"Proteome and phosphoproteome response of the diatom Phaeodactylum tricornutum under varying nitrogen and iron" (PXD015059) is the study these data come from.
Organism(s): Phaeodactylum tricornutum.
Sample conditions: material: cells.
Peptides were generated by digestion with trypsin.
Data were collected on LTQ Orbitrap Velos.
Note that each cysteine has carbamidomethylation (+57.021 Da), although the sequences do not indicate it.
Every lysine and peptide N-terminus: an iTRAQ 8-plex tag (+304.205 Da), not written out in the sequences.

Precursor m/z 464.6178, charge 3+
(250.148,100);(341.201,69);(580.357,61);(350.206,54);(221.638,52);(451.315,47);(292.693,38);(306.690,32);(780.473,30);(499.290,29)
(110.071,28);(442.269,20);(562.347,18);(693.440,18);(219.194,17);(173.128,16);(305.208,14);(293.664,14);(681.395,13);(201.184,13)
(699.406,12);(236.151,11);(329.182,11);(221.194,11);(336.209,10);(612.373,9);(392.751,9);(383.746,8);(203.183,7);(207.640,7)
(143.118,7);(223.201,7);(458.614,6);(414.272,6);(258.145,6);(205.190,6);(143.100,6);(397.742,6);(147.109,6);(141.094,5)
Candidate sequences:
1. HGLSIEK, probability 0.99
Modified residues: only the fixed ones; Precursor mass error: -5.6 ppm; Matched intensity: 75%; Bond coverage: 6 of 6; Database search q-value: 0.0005; Source protein: ACT domain-containing protein (PHATRDRAFT_45408, B7FXL0); Residues: 145-151; Taxon: Phaeodactylum tricornutum; Neutral mass: 1390.832 Da; Order not shown by the fragments: none
Peaks accounted for: 250.15 = b2²⁺, 341.20 = b4-H2O²⁺, 580.36 = y2, 350.21 = b4²⁺, 221.64 = b1²⁺, 451.32 = y1, 306.69 = b3²⁺, 780.47 = y4, 499.29 = b2, 110.07 = imm. H, 442.27 = b1, 562.35 = y2-H2O, 693.44 = y3, 305.21 = intact tag, 681.40 = b4-H2O, 699.41 = b4, 612.37 = b3, 458.61 = parent-H2O³⁺, 414.27 = a1, 258.15 = int. GLS, 397.74 = b5-H2O²⁺